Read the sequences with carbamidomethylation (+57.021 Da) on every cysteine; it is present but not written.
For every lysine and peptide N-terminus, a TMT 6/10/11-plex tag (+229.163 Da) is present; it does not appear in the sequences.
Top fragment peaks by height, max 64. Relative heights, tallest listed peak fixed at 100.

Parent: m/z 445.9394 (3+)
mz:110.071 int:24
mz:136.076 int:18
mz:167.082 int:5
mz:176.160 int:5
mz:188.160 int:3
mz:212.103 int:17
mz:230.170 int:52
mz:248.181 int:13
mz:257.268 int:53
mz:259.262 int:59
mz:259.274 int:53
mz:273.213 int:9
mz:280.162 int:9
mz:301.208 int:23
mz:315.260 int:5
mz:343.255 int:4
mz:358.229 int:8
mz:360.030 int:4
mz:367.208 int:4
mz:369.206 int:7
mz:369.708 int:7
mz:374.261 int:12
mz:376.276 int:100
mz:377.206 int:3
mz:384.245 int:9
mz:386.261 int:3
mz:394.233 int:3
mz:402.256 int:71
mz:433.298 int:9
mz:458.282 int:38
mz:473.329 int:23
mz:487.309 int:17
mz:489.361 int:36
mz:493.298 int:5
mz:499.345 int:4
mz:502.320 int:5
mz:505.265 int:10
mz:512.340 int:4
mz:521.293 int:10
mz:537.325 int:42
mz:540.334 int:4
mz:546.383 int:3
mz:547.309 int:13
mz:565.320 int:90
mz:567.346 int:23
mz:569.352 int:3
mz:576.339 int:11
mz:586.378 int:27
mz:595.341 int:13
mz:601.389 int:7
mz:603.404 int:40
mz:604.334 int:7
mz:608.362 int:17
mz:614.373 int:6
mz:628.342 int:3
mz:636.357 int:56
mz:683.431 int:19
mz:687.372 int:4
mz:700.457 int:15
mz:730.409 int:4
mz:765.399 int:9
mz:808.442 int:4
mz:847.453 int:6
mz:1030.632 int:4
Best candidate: ATYAPNIK
Assignment confidence: 0.99
Formula: C56[13C]8H104N12[15N]2O16; Monoisotopic mass: 1334.7964 Da; Error: -0.0 ppm; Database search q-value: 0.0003; Protein match: Methionyl-tRNA formyltransferase (fmt, P94463); Location: 199-206; Taxon: Bacillus subtilis
Matched peaks: y_1 = 376.276 | b_3 = 565.320 | b_2 = 402.256 | b_4 = 636.357 | tag ion = 230.170 | a_3 = 537.325 | y_3 = 603.404 | y_2 = 489.361 | y_3-NH3 = 586.378 | b_1 = 301.208 | y_4-NH3 = 683.431 | imm Y = 136.076 | PN internal = 212.103 | a_4 = 608.362 | y_4 = 700.457 | b_3-H2O = 547.309 | a_2 = 374.261 | a_1 = 273.213 | b_2-H2O = 384.245 | b_6 = 847.453

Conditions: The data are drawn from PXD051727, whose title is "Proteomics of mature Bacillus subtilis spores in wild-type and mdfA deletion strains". The sample derives from Bacillus subtilis PY79. Conditions of this sample: strain: PY79; material: mature spores; extract: high pH reversed-phase peptide fraction; fraction: 5. Enzyme used for proteolysis: trypsin. These spectra were measured on Orbitrap Fusion.